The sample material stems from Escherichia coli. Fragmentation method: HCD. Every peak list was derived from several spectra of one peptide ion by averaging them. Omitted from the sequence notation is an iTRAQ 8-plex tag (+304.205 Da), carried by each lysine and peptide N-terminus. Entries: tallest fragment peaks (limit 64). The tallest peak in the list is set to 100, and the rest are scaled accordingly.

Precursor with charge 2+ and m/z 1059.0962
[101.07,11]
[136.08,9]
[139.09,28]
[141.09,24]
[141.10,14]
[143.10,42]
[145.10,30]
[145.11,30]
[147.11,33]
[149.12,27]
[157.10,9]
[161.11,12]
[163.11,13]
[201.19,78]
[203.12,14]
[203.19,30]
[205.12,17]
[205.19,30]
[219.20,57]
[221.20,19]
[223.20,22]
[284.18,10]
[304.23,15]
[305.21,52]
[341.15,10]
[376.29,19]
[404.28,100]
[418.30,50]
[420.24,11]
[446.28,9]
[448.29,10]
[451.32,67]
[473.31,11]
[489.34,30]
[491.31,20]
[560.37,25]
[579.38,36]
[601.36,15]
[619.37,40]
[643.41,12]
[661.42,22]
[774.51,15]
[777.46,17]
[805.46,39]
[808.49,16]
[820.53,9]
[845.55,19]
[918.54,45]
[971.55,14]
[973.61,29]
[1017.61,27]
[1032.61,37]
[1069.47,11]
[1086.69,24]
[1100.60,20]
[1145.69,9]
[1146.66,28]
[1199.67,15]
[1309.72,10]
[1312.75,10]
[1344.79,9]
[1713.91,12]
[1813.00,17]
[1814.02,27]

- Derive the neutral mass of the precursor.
  M = (m/z − 1.00728) × 2 = 2116.178 Da.

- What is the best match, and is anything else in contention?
  VSQWLVEYTQQK
Probability correct: 99%

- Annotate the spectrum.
  101.07 Q immonium, 136.08 Y immonium, 305.21 whole tag, 376.29 a1+, 404.28 b1+, 451.32 y1+, 473.31 b2-H2O+, 491.31 b2+, 579.38 y2+, 601.36 b3-H2O+, 619.37 b3+, 777.46 a4+, 805.46 b4+, 808.49 y4+, 918.54 b5+, 971.55 y5+, 1017.61 b6+, 1100.60 y6+, 1146.66 b7+, 1199.67 y7+, 1309.72 b8+, 1312.75 y8+, 1713.91 y11+